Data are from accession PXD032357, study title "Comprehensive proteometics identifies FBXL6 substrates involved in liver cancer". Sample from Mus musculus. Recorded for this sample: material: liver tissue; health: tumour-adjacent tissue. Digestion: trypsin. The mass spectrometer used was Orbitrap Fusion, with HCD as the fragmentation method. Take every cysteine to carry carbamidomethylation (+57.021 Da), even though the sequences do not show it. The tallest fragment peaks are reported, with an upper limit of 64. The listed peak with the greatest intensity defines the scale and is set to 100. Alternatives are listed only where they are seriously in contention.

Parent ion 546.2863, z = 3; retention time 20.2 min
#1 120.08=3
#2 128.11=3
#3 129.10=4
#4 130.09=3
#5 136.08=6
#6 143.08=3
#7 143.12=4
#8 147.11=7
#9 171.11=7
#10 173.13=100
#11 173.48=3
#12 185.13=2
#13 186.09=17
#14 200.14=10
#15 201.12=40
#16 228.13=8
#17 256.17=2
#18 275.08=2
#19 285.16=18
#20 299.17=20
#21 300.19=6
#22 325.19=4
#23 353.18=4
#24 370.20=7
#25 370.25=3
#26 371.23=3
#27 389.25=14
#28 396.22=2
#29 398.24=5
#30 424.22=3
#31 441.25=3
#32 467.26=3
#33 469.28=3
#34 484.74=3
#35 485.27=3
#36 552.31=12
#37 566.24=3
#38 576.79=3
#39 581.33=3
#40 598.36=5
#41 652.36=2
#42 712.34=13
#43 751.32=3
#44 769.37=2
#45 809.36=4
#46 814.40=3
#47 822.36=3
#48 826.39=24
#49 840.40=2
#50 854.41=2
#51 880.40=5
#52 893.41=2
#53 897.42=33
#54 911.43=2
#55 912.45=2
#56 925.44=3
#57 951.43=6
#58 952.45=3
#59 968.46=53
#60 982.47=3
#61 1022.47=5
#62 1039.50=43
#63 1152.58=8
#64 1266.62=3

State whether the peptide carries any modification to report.
Reportable modification: yes; a diglycine remnant of ubiquitin on K13.

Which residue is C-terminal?
K = lysine.

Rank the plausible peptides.
  SLVANLAAANCYK[GG]K, 99%

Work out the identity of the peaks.
147.11: y1+; 389.25: y2+; 552.31: y3+; 712.34: y4+; 826.39: y5+; 897.42: y6+; 968.46: y7+; 484.74: y7++; 1039.50: y8+; 1152.58: y9+; 576.79: y9++; 1266.62: y10+; 201.12: b2+; 300.19: b3+; 485.27: b5+; 598.36: b6+; 129.10: y1-H2O+; 130.09: y1-NH3+; 809.36: y5-NH3+; 880.40: y6-NH3+; 951.43: y7-NH3+; 1022.47: y8-NH3+; 467.26: b5-H2O+; 581.33: b6-NH3+; 652.36: b7-NH3+; 173.13: a2+; 143.08: internal-AA; 143.12: internal-VA-CO; 171.11: internal-VA; 185.13: internal-LA; 186.09: internal-AN; 200.14: internal-NL-CO; 228.13: internal-NL; 256.17: internal-LAA; 275.08: internal-NC; 285.16: internal-VAN; 299.17: internal-ANL; 398.24: internal-LVAN; 566.24: internal-CYK[GG]; 136.08: Imm-Y

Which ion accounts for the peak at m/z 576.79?
The peak at m/z 576.79 comes from y9++, that is, the last 9 residues (LAAANCYKK), charge 2+.

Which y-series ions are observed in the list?
y1, y2, y3, y4, y5, y6, y7, y8, y9 and y10.